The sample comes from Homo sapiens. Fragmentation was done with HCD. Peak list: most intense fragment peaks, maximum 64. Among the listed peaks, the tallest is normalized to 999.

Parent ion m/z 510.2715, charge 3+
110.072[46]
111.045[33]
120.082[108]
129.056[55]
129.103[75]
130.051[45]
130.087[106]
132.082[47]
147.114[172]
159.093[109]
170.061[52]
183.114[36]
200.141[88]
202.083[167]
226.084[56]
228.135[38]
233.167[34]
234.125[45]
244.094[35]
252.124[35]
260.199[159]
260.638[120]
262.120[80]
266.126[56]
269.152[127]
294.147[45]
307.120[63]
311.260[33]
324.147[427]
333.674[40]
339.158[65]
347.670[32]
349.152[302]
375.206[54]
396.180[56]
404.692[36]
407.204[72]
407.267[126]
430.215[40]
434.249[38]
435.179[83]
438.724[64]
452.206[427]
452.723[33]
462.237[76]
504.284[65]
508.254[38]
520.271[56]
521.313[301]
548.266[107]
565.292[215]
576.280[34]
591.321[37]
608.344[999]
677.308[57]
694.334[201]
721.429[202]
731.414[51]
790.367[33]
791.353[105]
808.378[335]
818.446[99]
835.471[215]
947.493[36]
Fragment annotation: {"147.114": "y1 +K", "260.199": "y2 +I", "407.267": "y3 +F", "521.313": "y4 +N", "608.344": "y5 +S", "721.429": "y6 +L", "835.471": "y7 +N", "324.147": "b2 +WH", "452.206": "b3 +Q", "565.292": "b4 +L", "694.334": "b5 +E", "347.670": "b5²⁺", "808.378": "b6 +N", "404.692": "b6²⁺", "129.103": "y1-H2O", "130.087": "y1-NH3", "504.284": "y4-NH3", "591.321": "y5-NH3", "818.446": "y7-NH3", "947.493": "y8-NH3", "435.179": "b3-NH3", "548.266": "b4-NH3", "677.308": "b5-NH3", "339.158": "b5-NH3²⁺", "790.367": "b6-H2O", "791.353": "b6-NH3", "396.180": "b6-NH3²⁺", "452.723": "b7-NH3²⁺", "200.141": "internal NL-CO", "202.083": "internal SN", "226.084": "internal EN-H2O", "228.135": "internal NL", "234.125": "internal NF-CO", "244.094": "internal EN", "262.120": "internal NF", "266.126": "internal HQ", "349.152": "internal SNF", "375.206": "internal NFI", "462.237": "internal LSNF", "508.254": "internal HQLE", "110.072": "H immonium", "120.082": "F immonium", "159.093": "W immonium"}
Potential peptides:
* WHQLENLSNFIK (prob. 99%)
Mods: none | Calculated monoisotopic mass: 1527.7834 Da | Precursor mass error: +6.0 ppm | Explained intensity: 85% | Stretches of unproven order: W1-H2